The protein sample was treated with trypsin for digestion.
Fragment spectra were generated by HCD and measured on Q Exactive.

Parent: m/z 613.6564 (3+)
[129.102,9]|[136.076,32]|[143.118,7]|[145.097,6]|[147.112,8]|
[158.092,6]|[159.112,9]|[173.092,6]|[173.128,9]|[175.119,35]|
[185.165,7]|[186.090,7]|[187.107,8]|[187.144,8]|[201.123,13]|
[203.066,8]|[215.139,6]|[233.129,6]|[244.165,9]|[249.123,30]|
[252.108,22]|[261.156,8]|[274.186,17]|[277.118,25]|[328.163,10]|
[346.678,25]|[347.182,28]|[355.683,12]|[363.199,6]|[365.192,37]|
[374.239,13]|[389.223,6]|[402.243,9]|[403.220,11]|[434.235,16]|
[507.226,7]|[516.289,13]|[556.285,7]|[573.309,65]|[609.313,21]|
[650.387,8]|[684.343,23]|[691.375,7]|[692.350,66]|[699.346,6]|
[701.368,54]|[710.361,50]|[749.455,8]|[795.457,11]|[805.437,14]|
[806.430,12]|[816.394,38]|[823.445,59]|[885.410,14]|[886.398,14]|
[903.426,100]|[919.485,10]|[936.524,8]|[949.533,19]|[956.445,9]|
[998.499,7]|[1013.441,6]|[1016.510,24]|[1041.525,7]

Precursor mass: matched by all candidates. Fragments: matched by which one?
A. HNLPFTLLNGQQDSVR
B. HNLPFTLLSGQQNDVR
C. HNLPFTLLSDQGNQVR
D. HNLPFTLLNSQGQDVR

Option C.

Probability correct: 99%
Fragment matches:
158.092	y1-NH3+
173.128	int LS-CO
175.119	y1+
187.144	int TL-CO
201.123	int LS
203.066	int SD
215.139	int TL
249.123	int FT
252.108	b2+
274.186	y2+
346.678	b6-H2O++
347.182	b3-H2O+
355.683	b6++
365.192	b3+
402.243	y3+
403.220	b7-H2O++
516.289	y4+
556.285	y5-NH3+
573.309	y5+
609.313	b5+
684.343	y6-NH3+
692.350	b6-H2O+
701.368	y6+
710.361	b6+
805.437	b7-H2O+
816.394	y7+
823.445	b7+
885.410	y8-H2O+
886.398	y8-NH3+
903.426	y8+
936.524	b8+
998.499	y9-H2O+
1016.510	y9+
Another precursor seems to contribute: FEAEVYILNK, 2+, precursor 613.33. Ions: y1+ 147.112, y2+ 261.156, b2+ 277.118, y3+ 374.239, y5+ 650.387, y6+ 749.455, y8+ 949.533